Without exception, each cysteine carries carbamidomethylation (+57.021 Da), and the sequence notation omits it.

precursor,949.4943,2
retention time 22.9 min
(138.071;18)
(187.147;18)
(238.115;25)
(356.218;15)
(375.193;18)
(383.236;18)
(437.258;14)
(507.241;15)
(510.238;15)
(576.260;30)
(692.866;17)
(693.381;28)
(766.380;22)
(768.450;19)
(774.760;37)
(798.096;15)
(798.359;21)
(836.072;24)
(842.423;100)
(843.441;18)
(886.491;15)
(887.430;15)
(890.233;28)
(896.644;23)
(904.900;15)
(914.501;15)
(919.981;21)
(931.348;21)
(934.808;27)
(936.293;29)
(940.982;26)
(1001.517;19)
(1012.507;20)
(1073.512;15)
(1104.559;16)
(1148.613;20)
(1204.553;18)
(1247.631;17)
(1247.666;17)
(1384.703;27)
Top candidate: TLPAMHFVDHSFQVIR
Conf.: 90%
Mass error: +3.8 ppm
Explained intensity: 31%
Cleavages seen: 6 of 15
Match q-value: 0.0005
Protein's organism: Equus caballus
Neutral mass: 1896.974 Da
Order not shown by the fragments: T1-L2, P3-A4, F7-V8, H10-R16
Annotation: 187.15 is a2, 383.24 is b4, 692.87 is y11^2, 842.42 is y14^2, 886.49 is y7, 940.98 is p-NH3^2, 1001.52 is y8, 1012.51 is b9, 1247.67 is y10, 1384.70 is y11

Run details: Sample origin: Equus caballus. Conditions of this sample: material: spermatozoa; method: reversed-phase UHPLC, positive ESI, Q-TOF, auto MS/MS, label-free. Cleaved with trypsin. Fragmentation was carried out by CID.